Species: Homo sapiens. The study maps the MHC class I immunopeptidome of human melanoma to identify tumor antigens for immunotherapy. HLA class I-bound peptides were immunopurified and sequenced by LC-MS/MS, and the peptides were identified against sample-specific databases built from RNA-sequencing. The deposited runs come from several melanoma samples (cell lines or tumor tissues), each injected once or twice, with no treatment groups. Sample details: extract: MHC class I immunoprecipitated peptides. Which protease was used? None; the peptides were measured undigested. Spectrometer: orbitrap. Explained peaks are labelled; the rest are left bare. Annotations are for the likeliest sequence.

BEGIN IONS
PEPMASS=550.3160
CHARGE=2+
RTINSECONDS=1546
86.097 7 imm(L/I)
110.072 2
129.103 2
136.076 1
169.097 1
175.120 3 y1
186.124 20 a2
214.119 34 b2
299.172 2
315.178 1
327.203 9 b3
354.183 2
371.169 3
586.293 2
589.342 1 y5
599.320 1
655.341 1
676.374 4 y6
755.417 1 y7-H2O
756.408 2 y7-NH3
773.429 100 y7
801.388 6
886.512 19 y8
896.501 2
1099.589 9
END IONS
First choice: NVIPSSAQKR - 99%
Theoretical neutral mass: 1098.6146 Da
Mass error: +2.6 ppm
Explained intensity: 85%
Cleavages seen: 5 of 9
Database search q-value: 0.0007
From protein: Centromere protein C (CENPC, Q03188)
Protein positions: 172-181
Species: Homo sapiens
Observed mass: 1098.617 Da
Order not shown by the fragments: N1-V2, S6-K9